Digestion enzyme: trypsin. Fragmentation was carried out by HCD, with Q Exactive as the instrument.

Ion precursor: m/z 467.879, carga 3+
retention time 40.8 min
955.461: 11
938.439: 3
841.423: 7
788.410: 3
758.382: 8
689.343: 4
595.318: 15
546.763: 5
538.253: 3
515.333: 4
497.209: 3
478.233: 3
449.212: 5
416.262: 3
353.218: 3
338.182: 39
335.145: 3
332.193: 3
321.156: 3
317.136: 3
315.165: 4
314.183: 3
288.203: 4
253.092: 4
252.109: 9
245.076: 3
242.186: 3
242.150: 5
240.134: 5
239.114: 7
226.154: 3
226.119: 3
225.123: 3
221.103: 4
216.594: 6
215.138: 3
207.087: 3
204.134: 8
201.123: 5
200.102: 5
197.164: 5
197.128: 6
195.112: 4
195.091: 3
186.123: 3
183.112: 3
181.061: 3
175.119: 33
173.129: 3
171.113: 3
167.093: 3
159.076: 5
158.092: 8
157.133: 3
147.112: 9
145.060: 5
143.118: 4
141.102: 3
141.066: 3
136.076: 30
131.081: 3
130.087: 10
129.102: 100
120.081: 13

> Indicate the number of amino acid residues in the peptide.
The peptide has 11 residues.

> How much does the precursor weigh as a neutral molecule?
Applying (m/z − 1.00728) × 3 yields 1400.615 Da.

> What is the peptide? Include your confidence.
SGTHNM(ox)YKEYR (99%)

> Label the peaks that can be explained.
imm Y	136.076
b(2)	145.060
y(1)-17	158.092
y(1)	175.119
y(2)-17	321.156
y(2)	338.182
y(3)-18	449.212
b(5)	497.209
y(4)	595.318
y(5)	758.382
y(6)-64	841.423
y(7)-64	955.461

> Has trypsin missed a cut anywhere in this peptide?
Total missed: 1 (after K8).

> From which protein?
60S ribosomal protein L20 (AA0117_g11984, A0A4Q4N0L4, Alternaria alternata), residues 95 to 105; it is shared, with other genes numbering 1.